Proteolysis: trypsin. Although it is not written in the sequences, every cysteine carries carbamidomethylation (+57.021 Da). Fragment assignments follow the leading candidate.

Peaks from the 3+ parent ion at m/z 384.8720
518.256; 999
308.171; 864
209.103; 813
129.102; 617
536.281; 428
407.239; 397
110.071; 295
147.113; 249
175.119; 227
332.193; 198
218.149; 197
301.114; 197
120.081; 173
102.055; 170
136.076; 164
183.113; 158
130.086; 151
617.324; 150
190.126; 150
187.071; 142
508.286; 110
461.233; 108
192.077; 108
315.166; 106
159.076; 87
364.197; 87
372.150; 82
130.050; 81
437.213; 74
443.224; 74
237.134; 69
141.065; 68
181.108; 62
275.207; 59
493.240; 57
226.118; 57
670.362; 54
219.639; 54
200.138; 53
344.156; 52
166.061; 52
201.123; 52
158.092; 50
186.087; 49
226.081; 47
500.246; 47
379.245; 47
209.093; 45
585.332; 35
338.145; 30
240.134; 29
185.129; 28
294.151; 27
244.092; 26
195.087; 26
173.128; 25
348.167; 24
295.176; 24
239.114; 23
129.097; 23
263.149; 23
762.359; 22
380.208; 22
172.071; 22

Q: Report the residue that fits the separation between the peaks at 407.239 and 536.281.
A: Measured gap 129.042 versus residue mass 129.043: a match to glutamate (E).

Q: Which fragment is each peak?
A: y1 +K (147.113) | y2 +A (218.149) | y3 +N (332.193) | y4 +E (461.233) | y5 +G (518.256) | y6 +V (617.324) | b2 +AH (209.103) | b3 +V (308.171) | b4 +V (407.239) | b5 +E (536.281) | y1-18 (129.102) | y1-17 (130.086) | y2-18 (200.138) | y2-17 (201.123) | y3-17 (315.166) | y4-18 (443.224) | y5-18 (500.246) | a2 (181.108) | a4 (379.245) | a5 (508.286) | int(NA-28) (158.092) | int(GE-28) (159.076) | int(NA) (186.087) | int(GE) (187.071) | int(EN-18) (226.081) | int(HV) (237.134) | int(EN) (244.092) | int(GEN) (301.114) | int(GENA) (372.150) | imm(E) (102.055) | imm(H) (110.071)

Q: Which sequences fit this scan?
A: AHVVEVGENAK
ID confidence: very strong
Alternative assignments: nothing close